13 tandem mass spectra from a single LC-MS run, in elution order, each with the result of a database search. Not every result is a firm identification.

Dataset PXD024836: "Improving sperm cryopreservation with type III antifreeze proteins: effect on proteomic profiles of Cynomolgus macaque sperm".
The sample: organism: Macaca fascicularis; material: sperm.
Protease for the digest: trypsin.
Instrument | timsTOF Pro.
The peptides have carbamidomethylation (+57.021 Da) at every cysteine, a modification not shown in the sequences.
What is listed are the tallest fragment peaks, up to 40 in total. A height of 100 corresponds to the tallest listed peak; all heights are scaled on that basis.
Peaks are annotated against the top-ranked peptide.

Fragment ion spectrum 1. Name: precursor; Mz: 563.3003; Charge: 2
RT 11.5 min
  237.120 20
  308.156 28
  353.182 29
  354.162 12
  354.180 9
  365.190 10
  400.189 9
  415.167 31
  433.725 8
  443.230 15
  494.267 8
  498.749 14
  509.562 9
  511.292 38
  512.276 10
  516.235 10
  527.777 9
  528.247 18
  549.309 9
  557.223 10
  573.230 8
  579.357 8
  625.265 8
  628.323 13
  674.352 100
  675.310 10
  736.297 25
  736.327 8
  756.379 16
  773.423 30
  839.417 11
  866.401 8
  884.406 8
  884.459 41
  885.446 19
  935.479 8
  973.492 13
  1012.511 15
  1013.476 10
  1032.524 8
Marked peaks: 511.292 y4; 674.352 y5 +Y; 773.423 y6 +V; 884.459 y7 +E[Dehydrated]; 1012.511 y9 +GA; 353.182 b4; 866.401 b8; 494.267 y4-NH3; 433.725 y7-H2O(2+); 365.190 HNL internal; 415.167 YHN internal
First choice: IGAE[Dehydrated]VYHNLK [85%]
PTMs: dehydration on E4
Chemical formula: C52H80N14O14
Bonds covered: 6 of 9
Stretches of unproven order: G2-A3, H7-N8, L9-K10

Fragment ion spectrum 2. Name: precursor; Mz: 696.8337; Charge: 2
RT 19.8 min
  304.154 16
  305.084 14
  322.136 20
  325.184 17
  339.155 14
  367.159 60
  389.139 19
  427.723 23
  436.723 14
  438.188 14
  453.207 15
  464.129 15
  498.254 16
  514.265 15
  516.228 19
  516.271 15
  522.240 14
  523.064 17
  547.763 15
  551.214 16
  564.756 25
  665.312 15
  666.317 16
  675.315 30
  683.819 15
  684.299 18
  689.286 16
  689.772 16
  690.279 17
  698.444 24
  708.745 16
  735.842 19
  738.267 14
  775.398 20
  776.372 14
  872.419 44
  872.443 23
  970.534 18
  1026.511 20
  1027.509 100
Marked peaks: 304.154 y2 +ER; 775.398 y7; 872.443 y8 +P; 436.723 y8(2+); 1026.511 y10 +PG; 367.159 b4; 427.723 y8-H2O(2+)
First choice: GT[Dehydrated]PEPGPLSAAEER [25%]; or GTPE[Dehydrated]PGPLSAAEER [10%]
These differ only in where the modification sits.

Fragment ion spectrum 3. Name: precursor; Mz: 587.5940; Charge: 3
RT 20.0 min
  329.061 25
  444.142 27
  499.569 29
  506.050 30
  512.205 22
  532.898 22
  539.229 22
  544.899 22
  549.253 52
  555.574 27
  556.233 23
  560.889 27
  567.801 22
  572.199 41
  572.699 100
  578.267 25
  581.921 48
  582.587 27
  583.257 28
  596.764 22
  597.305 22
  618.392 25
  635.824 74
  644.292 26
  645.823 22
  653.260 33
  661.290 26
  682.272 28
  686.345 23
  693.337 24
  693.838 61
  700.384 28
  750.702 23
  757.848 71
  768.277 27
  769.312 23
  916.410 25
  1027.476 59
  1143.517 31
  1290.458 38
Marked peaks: 618.392 y5; 635.824 y10(2+); 693.337 y11(2+) +D; 549.253 y13(3+) +ME; 572.199 b9(2+); 1290.458 b10 +F; 581.921 prec-NH3(3+)
First choice: DMEDHRDEDFVKPK [85%]
PTMs: none
Chemical formula: C74H113N21O27S
Bonds covered: 5 of 13
Termini: one end was not made by the enzyme
Stretches of unproven order: M2-E3, H5-D9, V11-K14

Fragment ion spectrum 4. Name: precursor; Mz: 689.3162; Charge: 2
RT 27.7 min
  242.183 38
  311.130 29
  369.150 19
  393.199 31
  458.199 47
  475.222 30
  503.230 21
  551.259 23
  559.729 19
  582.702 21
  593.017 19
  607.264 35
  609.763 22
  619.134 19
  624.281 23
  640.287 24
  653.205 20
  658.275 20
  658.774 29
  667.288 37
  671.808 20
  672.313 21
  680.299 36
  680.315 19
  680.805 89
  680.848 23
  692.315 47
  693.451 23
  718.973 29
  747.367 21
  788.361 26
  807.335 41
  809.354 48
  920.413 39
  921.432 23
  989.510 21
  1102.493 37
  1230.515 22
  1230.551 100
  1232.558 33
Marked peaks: no assignments
First choice: none found

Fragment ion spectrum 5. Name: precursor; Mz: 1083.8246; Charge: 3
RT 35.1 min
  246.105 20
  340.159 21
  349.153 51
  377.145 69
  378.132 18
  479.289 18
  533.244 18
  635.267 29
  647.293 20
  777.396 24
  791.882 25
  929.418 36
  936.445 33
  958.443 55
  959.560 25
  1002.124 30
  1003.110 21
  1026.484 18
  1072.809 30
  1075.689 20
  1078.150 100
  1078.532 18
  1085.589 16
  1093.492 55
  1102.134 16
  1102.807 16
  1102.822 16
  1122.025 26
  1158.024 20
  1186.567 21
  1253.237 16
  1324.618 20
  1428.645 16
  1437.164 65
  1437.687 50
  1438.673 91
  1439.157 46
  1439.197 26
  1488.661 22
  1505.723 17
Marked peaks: 777.396 y7; 533.244 y9(2+) +QC; 647.293 y11(2+) +NN; 1505.723 y13 +IV; 1122.025 y20(2+); 1324.618 y23(2+) +NYQ; 1437.164 y25(2+) +PQ; 1002.124 y26(3+) +M; 246.105 b3 +SSA; 377.145 b4 +M; 929.418 b17(2+); 1428.645 y25-NH3(2+); 349.153 a4; 1078.150 prec-NH3(3+); 340.159 PQN internal
First choice: SSAMPQNYQDSLGHEVIVNNQCSTNSLQK [90%]
PTMs: only the fixed ones
Chemical formula: C133H213N41O50S2
Bonds covered: 9 of 28
Termini: one end was not made by the enzyme
Stretches of unproven order: S1-A3, P5-Q6, N7-Q9, D10-V16, Q21-C22, S23-K29

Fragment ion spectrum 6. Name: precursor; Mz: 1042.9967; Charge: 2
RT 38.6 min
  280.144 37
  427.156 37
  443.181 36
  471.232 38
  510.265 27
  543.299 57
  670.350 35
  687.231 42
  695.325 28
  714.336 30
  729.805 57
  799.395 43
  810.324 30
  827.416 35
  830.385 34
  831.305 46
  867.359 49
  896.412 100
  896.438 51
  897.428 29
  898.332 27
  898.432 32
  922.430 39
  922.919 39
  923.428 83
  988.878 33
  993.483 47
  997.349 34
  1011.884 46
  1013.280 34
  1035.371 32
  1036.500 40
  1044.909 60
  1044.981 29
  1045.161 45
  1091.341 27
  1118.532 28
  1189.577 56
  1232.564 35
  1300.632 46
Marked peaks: 896.438 y9; 922.430 y18(2+); 827.416 b8; 1118.532 b10 +YQ; 1189.577 b11 +A; 923.428 b18-NH3(2+)
First choice: IQGQELSAYQAPSPPAHSGF [35%]

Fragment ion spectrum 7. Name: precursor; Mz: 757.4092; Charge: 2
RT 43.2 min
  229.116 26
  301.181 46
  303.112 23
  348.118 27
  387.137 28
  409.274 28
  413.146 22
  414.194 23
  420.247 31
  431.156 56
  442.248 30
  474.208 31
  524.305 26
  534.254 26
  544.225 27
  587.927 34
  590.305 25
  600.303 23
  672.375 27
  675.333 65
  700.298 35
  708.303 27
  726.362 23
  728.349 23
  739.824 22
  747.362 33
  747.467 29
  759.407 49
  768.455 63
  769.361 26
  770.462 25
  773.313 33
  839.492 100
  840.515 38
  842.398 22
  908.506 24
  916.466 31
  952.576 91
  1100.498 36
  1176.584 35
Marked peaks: 301.181 y3 +PGK; 768.455 y7; 839.492 y8 +A; 420.247 y8(2+); 952.576 y9 +L; 348.118 b3 +SEM; 675.333 b6 +TLL; 431.156 b4-H2O; 728.349 b7-H2O
First choice: SEMTLLAPEIKPGK [85%]
PTMs: none
Chemical formula: C67H116N16O21S
Bonds covered: 5 of 13
Termini: one end was not made by the enzyme
Stretches of unproven order: S1-M3, T4-L5, P8-K11, P12-K14

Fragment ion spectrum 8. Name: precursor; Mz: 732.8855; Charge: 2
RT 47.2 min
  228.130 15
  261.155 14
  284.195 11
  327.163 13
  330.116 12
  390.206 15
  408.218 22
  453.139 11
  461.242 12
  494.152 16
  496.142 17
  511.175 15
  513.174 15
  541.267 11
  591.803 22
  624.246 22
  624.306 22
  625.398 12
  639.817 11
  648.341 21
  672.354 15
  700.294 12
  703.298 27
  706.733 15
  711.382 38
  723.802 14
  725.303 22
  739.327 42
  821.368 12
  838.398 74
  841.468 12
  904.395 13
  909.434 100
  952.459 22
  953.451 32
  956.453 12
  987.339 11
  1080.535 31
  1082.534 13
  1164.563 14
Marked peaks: 390.206 y3 +TNR; 461.242 y4 +A; 624.306 y5 +Y; 739.327 y6 +D; 838.398 y7 +V; 909.434 y8 +A; 1080.535 y9 +K[Carbamyl]; 284.195 b3 +GII; 841.468 b8; 821.368 y7-NH3; 1164.563 y10-NH3
First choice: GIITK[Carbamyl]AVDYATNR [90%]
PTMs: carbamylation on K5
Chemical formula: C63H105N19O21
Bonds covered: 8 of 12
Stretches of unproven order: G1-I3, T11-R13

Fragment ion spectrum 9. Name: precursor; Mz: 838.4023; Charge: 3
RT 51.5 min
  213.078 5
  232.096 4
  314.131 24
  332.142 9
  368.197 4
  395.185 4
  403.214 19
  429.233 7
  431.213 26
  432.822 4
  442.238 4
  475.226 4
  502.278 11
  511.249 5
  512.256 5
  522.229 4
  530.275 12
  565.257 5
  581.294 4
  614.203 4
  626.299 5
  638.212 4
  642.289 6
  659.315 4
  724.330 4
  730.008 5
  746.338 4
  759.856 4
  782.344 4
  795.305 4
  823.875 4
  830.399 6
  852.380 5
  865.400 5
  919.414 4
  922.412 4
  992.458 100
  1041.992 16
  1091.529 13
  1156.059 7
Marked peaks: 922.412 y7; 511.249 y8(2+) +V; 992.458 y17(2+); 1041.992 y18(2+) +V; 1091.529 y19(2+) +V; 1156.059 y20(2+) +E; 332.142 b3 +TTE; 431.213 b4 +V; 530.275 b5 +V; 314.131 b3-H2O; 403.214 a4; 429.233 TEVV internal
First choice: TTEVVPALDDLNSHVTCSVYHR [90%]
PTMs: only the fixed ones
Chemical formula: C107H169N31O37S
Bonds covered: 6 of 21
Termini: one end was not made by the enzyme
Stretches of unproven order: P6-H14, T16-R22

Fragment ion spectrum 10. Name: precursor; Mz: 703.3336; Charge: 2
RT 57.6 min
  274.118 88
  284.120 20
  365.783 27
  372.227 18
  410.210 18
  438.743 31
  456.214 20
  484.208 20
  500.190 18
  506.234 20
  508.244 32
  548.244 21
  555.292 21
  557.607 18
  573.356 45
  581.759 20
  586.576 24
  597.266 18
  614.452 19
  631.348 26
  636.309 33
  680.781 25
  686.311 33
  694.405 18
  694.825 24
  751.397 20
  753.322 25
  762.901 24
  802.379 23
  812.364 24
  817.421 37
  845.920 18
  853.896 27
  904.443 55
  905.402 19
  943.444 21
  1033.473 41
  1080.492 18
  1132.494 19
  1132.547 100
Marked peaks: 631.348 y5; 817.421 y6 +W; 904.443 y7 +S; 1132.547 y9 +VE; 274.118 b2 +SW; 508.244 y8-H2O(2+); 694.825 prec-NH3(2+)
First choice: SWVESWNEQIK [75%]

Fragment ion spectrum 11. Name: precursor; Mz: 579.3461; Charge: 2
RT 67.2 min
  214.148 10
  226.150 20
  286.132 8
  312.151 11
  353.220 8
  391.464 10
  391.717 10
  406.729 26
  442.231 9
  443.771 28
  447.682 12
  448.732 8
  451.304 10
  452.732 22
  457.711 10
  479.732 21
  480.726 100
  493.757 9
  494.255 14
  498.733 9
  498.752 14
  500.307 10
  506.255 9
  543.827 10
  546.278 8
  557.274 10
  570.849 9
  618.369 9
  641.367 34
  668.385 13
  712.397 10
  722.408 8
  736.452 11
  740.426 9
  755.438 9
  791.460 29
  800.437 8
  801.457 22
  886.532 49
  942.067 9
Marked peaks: 886.532 y8; 443.771 y8(2+); 500.307 y9(2+) +L; 543.827 y10(2+) +S; 668.385 b7; 755.438 y7-H2O
First choice: ASLLT[Dehydrated]SLMLVK [15%]; or ASLLTS[Dehydrated]LMLVK [10%]
These differ only in where the modification sits.

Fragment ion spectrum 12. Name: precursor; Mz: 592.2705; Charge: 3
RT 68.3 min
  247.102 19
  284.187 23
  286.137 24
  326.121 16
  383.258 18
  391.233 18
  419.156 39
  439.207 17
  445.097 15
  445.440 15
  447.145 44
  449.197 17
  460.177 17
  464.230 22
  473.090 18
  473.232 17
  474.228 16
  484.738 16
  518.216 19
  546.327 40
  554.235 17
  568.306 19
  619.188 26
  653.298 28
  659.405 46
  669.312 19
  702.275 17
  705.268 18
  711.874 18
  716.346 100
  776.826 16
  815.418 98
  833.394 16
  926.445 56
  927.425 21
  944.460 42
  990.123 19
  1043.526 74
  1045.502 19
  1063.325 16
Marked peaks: 391.233 y3 +LMK; 716.346 y6 +MGH; 815.418 y7 +V; 944.460 y8 +E; 1043.526 y9 +V; 447.145 b4; 619.188 b6 +DG; 926.445 y8-H2O; 927.425 y8-NH3; 286.137 DGL internal; 439.207 MGHL internal; 449.197 YDGL internal
First choice: [Glu->pyro-Glu]-EGDYDGLVEVMGHLMK [35%]

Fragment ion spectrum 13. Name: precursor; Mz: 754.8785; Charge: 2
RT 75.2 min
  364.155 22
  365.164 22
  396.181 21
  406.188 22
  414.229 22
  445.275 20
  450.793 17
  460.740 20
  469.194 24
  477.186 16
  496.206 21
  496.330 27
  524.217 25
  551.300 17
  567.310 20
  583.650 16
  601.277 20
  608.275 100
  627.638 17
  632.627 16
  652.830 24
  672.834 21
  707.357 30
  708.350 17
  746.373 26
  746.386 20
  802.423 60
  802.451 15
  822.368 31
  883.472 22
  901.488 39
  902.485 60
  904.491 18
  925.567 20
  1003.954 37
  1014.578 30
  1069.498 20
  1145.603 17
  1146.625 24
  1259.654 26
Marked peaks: no assignments
First choice: no confident match